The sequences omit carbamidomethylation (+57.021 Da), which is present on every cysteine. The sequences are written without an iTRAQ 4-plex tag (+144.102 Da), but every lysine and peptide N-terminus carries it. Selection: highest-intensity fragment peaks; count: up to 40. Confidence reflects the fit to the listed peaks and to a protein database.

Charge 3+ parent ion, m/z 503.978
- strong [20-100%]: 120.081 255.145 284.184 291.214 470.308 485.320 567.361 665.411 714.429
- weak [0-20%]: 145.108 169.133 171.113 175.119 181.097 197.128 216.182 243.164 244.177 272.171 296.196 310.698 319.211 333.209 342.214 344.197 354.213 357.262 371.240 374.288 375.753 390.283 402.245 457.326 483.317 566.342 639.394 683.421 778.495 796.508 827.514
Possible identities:
1. VLQPTIFPVVPR (99%)
PTMs: only the fixed ones; Calculated mass: 1508.9201 Da; Bond coverage: 10 of 11; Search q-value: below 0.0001; Organism: Mus musculus; Precursor neutral mass: 1508.912 Da; Residues whose order the peaks leave open: P4-T5
Fragment annotation: 120.081 [Imm-F] | 145.108 [intact tag] | 169.133 [int(PV-CO)] | 175.119 [y1] | 197.128 [int(PV)] | 216.182 [a1] | 244.177 [b1] | 255.145 [y2-NH3] | 272.171 [y2] | 284.184 [y5(2+)] | 296.196 [int(PVV)] | 344.197 [int(FPV)] | 354.213 [y3-NH3] | 357.262 [b2] | 371.240 [y3] | 457.326 [a3] | 470.308 [y4] | 485.320 [b3] | 567.361 [y5] | 665.411 [b5-H2O] | 683.421 [b5] | 714.429 [y6] | 778.495 [b6-H2O] | 796.508 [b6] | 827.514 [y7]

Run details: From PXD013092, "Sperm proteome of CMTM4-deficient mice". Derived from Mus musculus. Recorded for this sample: material: sperm; itraq mix: Cmtm4 knockout and wild type. Digestion of the proteins employed trypsin. Tandem mass spectra were obtained on Q Exactive.